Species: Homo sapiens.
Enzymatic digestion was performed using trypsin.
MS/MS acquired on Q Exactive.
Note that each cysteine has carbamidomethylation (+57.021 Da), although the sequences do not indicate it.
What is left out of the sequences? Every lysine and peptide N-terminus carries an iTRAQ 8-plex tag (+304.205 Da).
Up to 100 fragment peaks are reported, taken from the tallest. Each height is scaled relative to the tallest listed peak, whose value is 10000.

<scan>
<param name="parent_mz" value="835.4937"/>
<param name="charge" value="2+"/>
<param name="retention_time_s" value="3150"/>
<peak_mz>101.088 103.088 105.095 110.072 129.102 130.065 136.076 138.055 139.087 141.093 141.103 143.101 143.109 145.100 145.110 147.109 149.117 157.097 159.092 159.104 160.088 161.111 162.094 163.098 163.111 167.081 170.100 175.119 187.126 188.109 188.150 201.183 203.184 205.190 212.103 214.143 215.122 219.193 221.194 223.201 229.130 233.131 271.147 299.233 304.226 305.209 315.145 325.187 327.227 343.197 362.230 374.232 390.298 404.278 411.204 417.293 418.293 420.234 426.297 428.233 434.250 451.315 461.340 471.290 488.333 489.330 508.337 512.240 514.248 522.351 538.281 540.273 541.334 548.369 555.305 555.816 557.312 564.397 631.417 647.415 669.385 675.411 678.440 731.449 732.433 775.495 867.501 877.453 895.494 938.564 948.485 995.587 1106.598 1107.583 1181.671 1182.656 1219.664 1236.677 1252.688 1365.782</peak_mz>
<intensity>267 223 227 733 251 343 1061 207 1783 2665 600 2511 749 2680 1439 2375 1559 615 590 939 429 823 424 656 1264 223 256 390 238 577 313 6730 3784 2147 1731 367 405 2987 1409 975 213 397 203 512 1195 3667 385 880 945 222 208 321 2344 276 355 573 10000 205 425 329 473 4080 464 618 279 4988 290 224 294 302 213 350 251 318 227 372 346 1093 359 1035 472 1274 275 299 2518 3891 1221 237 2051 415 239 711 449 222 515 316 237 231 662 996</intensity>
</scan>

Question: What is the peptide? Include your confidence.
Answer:
1. IAWGYPNLK	99%

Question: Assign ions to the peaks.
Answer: 136.076: immonium Y | 159.092: immonium W | 305.209: cleaved tag | 315.145: int(AWG) | 325.187: int(PNL) | 390.298: a1 | 418.293: b1 | 451.315: y1 | 461.340: a2 | 489.330: b2 | 564.397: y2 | 647.415: a3 | 675.411: b3 | 678.440: y3 | 732.433: b4 | 775.495: y4 | 867.501: a5 | 895.494: b5 | 938.564: y5 | 995.587: y6 | 1106.598: b7 | 1181.671: y7 | 1219.664: b8 | 1252.688: y8

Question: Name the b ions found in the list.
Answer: b1, b2, b3, b4, b5, b7 and b8.

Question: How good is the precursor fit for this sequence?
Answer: The calculated m/z comes out at 835.4979, for an error of -5.1 ppm.

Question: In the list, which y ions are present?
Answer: y1, y2, y3, y4, y5, y6, y7 and y8.